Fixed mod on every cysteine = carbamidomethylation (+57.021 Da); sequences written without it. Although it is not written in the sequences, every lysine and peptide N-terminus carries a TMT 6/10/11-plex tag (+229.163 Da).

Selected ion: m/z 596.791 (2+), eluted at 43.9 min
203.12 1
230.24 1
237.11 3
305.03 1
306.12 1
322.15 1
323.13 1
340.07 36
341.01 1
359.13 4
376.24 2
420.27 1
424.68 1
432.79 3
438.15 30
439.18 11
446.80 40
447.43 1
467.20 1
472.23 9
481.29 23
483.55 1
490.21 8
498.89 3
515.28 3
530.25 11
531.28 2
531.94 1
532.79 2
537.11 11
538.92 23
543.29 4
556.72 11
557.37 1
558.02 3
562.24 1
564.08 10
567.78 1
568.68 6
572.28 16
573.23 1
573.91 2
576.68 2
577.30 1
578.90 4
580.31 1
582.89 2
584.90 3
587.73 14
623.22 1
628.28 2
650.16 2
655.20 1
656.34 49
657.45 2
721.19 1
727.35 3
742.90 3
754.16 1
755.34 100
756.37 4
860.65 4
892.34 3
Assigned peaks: y3-H3PO4 (340.07), b1 (359.13), y3 (438.15), b6++ (446.80), b2 (472.23), b7-H3PO4++ (481.29), a3 (515.28), b7++ (530.25), y4 (537.11), b3 (543.29), precursor-H2O++ (587.73), y6-H3PO4 (623.22), a4 (628.28), b4 (656.34), b4 M+1 (657.45), a5 (727.35), b5 (755.34), b5 M+1 (756.37), b6 (892.34)
Proposed peptides:
1. EIAIVHS[+79.9663]D (99%)
Protein match: Pinin (PNN, Q9H307) | Location: 341-348 | Neutral mass: 1191.567 Da | Specificity: one end was not made by the enzyme

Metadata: Taxonomy: Homo sapiens. The sample: strain: HEK293T; material: cells; extract: phosphopeptide enrichment (Fe-NTA); fraction: 2. Protease: trypsin. Acquisition: CID on Orbitrap Fusion Lumos. Low-resolution MS/MS; allow 0.5 m/z on fragment masses.